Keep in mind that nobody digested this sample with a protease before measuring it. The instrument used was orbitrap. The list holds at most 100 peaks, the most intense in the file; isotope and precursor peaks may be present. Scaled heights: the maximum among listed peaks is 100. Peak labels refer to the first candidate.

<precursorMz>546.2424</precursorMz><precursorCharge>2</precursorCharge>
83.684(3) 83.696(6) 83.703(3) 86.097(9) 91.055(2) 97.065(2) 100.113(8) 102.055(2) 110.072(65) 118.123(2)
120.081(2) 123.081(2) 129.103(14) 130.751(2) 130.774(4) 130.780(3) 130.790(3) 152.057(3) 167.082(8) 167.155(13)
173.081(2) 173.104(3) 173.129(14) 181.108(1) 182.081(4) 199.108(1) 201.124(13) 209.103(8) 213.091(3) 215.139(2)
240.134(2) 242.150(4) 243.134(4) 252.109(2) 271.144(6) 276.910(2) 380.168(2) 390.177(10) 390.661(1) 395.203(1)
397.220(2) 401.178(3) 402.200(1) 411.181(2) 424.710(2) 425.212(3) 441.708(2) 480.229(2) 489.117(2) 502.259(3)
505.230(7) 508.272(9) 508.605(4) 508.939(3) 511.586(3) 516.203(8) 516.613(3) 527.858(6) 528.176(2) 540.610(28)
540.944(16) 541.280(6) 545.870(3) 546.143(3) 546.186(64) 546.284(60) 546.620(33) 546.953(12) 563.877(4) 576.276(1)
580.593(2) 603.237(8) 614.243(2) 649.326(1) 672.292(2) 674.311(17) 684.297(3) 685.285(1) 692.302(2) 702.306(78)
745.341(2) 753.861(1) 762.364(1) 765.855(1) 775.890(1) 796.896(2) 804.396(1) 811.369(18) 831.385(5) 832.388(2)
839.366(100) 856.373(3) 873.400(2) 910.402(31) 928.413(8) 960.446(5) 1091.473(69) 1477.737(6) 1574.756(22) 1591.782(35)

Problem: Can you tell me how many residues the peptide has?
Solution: A total of 9 residues.

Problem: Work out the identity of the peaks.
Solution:
182.081: y1+
390.177: y3+
576.276: y5+
401.178: b3+
516.203: b4+
603.237: b5+
702.306: b6+
839.366: b7+
910.402: b8+
684.297: b6-H2O+
685.285: b6-NH3+
411.181: b7-H2O++
674.311: a6+
811.369: a7+
1091.473: p+
395.203: internal SVHA
102.055: imm(E)
110.072: imm(H)

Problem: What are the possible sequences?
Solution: REDDSVHAY 0.99

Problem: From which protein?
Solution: Endonuclease G, mitochondrial (ENDOG, Q14249), residues 116 to 124.

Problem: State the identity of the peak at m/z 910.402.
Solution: m/z 910.402 corresponds to b8+, i.e. the first 8 residues (REDDSVHA), charge 1+.

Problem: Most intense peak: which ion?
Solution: The peak at m/z 839.366 belongs to b7+, i.e. the first 7 residues (REDDSVH), charge 1+.

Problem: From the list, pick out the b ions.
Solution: b3, b4, b5, b6, b7 and b8.